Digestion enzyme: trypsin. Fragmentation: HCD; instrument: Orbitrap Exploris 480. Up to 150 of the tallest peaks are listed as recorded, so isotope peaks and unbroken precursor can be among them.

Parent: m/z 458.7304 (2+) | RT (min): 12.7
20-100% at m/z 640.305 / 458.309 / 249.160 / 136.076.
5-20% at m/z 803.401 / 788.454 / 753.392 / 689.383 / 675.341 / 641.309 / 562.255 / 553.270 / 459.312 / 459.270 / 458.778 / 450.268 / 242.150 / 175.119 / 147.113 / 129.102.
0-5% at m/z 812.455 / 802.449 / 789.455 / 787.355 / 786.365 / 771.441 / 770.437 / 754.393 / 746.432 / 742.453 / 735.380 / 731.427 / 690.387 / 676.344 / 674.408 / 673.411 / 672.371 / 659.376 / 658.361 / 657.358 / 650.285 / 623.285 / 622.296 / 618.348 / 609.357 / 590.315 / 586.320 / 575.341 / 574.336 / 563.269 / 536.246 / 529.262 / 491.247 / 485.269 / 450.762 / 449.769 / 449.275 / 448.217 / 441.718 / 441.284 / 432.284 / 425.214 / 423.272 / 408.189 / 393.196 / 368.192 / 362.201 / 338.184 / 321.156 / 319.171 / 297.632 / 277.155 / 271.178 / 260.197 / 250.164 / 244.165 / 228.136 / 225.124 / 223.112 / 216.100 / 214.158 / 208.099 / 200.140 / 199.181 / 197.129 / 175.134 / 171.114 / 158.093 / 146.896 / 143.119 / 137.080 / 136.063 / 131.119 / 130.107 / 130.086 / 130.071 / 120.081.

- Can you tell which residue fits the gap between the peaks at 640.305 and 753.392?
  The spacing of 113.087 matches leucine or isoleucine (L/I), whose residue mass is 113.084.

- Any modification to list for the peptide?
  No, none to report.

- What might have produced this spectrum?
  YISQSYR, probability 0.99

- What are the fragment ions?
  Imm-Y = 136.08, Imm-Y iso1 = 137.08, y1-NH3+ = 158.09, y1+ = 175.12, internal-SQ = 216.10, a2+ = 249.16, a2+ iso1 = 250.16, b2+ = 277.16, y2-NH3+ = 321.16, y2+ = 338.18, y6-H2O++ = 368.19, y3-NH3+ = 408.19, y3+ = 425.21, y4-NH3+ = 536.25, y4+ = 553.27, b5-NH3+ = 562.26, y5-H2O+ = 622.30, y5+ = 640.31, y5+ iso1 = 641.31, y6-H2O+ = 735.38, y6+ = 753.39, y6+ iso1 = 754.39
Another precursor seems to contribute: KGLADTALK, 2+, precursor 458.78. Ions: y1+ = 147.11, y2+ = 260.20, y4+ = 432.28, b5+ = 485.27, b6+ = 586.32, y6+ = 618.35, b7+ = 657.36, y7+ = 731.43, b8+ = 770.44, y8+ = 788.45